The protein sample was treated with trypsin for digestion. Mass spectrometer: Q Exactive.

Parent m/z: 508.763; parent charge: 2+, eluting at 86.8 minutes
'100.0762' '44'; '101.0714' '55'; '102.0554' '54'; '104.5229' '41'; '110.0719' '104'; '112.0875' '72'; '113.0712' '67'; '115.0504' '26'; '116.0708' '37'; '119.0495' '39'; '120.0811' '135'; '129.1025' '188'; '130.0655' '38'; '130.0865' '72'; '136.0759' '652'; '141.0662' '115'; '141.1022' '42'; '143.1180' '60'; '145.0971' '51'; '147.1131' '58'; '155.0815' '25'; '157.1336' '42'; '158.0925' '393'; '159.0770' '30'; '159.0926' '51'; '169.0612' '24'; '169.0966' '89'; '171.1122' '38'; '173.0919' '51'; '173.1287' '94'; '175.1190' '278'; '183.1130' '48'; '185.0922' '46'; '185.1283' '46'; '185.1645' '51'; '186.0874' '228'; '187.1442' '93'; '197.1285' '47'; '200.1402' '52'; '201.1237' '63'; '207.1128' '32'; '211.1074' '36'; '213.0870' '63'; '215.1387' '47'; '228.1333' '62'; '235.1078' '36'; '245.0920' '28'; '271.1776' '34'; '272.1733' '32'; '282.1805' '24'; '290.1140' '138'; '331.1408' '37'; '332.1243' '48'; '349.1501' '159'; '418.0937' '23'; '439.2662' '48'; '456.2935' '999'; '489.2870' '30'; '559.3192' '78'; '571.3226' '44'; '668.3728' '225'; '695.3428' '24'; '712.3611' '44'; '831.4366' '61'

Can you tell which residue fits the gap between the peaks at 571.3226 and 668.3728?
Here the gap is 97.0502, a match for proline (P) with its residue mass of 97.0528.

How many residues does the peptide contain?
A total of 9 residues.

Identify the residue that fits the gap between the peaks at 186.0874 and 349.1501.
The spacing of 163.0627 matches tyrosine (Y), whose residue mass is 163.0633.

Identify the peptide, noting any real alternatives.
NAYPDPALR
Reliability: almost certain

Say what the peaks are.
- y1 +R, 175.1190
- y4 +PAL, 456.2935
- y5 +D, 571.3226
- y6 +P, 668.3728
- y7 +Y, 831.4366
- b2 +NA, 186.0874
- b3 +Y, 349.1501
- y2-NH3, 271.1776
- y4-NH3, 439.2662
- b2-NH3, 169.0612
- b3-H2O, 331.1408
- b3-NH3, 332.1243
- a2, 158.0925
- int. PA-CO, 141.1022
- int. AL-CO, 157.1336
- int. PA, 169.0966
- int. PD-CO, 185.0922
- int. AL, 185.1283
- int. AY-CO, 207.1128
- int. PD, 213.0870
- int. AY, 235.1078
- int. PAL, 282.1805
- immonium R-NH3, 112.0875
- immonium Y, 136.0759

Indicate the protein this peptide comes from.
2-oxoacid:ferredoxin/flavodoxin oxidoreductase, gamma subunit (L490_4275, A0ABR4RJK6), residues 645 to 653.